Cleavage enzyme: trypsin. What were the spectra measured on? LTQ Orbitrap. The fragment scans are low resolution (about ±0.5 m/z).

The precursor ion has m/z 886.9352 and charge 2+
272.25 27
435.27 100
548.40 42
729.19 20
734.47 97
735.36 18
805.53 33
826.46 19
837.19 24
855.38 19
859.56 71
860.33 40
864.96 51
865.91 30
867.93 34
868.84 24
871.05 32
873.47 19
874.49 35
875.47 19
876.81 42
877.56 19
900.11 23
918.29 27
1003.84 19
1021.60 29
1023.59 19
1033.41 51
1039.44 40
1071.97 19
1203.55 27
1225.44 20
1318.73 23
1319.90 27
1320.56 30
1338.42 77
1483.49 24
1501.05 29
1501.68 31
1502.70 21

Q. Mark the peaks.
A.
y2 272.25
y3 435.27
y4 548.40
y5 734.47
y6 805.53
y7 918.29
y8 1033.41
y10 1203.55
y11 1318.73
b8 855.38
b10 1039.44
b11 1225.44
b12 1338.42
b13 1501.68
b8-H2O 837.19
b10-H2O 1021.60
b12-H2O 1320.56
b13-H2O 1483.49
y5 13C 735.36
b13 13C 1502.70

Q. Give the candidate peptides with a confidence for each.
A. SYGFDGLDLAWLYPR
Chance of being right: 0.99